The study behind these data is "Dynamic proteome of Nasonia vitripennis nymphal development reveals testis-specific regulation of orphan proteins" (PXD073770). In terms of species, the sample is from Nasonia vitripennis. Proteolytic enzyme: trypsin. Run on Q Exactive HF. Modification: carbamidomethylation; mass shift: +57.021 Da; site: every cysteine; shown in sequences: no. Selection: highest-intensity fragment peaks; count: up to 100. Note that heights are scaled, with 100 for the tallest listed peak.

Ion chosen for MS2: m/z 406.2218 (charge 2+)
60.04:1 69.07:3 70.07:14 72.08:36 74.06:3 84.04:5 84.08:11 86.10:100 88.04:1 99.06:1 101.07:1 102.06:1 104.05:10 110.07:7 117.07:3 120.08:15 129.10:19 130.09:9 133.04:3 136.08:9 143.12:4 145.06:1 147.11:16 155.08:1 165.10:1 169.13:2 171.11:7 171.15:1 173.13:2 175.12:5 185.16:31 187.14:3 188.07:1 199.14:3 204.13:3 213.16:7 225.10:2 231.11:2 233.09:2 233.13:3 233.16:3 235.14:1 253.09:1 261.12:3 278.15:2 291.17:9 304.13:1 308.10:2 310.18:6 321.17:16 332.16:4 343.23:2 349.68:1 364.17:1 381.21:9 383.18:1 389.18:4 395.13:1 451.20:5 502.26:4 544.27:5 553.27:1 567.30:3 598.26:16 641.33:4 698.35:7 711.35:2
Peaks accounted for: 147.11 y1, 310.18 y2, 381.21 y3, 544.27 y4, 641.33 y5, 321.17 y5++, 698.35 y6, 349.68 y6++, 171.11 b2, 502.26 b5, 129.10 y1-H2O, 130.09 y1-NH3, 143.12 a2, 155.08 internal GP, 233.13 internal PY-CO, 261.12 internal PY, 332.16 internal PYA, 389.18 internal GPYA, 70.07 imm. P, 84.08 imm. K-NH3, 86.10 imm. L/I, 136.08 imm. Y
Ranked matches:
* IGPYAYK (prob. 99%)
Mass error: +1.8 ppm
Explained intensity: 55%
Bonds covered: 6 of 6
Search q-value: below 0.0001
Protein's organism: Nasonia vitripennis
Apparently also in the isolation window: VLFCSGK, charge 2, m/z 405.71; its peaks: 204.13 y2, 213.16 b2, 291.17 y3, 451.20 y4, 598.26 y5, 711.35 y6